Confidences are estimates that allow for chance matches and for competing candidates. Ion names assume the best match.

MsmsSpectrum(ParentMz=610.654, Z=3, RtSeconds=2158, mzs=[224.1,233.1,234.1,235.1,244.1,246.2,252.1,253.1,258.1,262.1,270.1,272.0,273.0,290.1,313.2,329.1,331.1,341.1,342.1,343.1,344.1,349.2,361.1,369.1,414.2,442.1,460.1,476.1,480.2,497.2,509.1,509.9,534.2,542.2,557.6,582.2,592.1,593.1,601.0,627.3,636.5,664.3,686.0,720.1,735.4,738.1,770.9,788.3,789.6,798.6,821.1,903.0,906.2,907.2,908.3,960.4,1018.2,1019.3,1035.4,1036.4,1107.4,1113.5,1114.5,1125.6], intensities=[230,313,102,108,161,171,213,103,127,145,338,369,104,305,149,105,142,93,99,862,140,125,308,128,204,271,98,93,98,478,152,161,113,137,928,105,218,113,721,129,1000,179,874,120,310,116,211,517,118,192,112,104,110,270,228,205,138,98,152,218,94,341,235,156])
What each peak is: 246.2 y2 +VK | 509.1 y9++ | 1113.5 y10 +P | 557.6 y10++ | 601.0 y11++ +S | 636.5 y12++ +A | 686.0 y13++ +V | 735.4 y14++ +V | 770.9 y15++ +A | 290.1 b2 +EC(+57.02) | 361.1 b3 +A | 460.1 b4 +V | 664.3 b12++ | 341.1 y3-H2O | 272.0 b2-H2O | 343.1 b3-H2O | 262.1 a2 | 442.1 b4-H2O or y8-H2O++ | 1114.5 y10 M+1
Proposed sequence: EC(+57.02)AVVASPDEIRGSIVK
How sure: 0.99
Mods: carbamidomethylation on C2 | Bonds covered: 9 of 16 | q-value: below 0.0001

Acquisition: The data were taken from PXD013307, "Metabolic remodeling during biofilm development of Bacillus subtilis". Derived from Bacillus subtilis subsp. subtilis NCIB 3610 = ATCC 6051 = DSM 10. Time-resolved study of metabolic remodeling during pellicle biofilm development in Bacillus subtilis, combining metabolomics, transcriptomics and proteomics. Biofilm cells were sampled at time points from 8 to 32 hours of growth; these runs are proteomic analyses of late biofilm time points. Experimental condition: strain: NCIB 3610; material: pellicle biofilm cells; time: 32 h. enzyme=trypsin. Fragmentation technique: HCD. Low-resolution MS/MS; allow 0.5 m/z on fragment masses.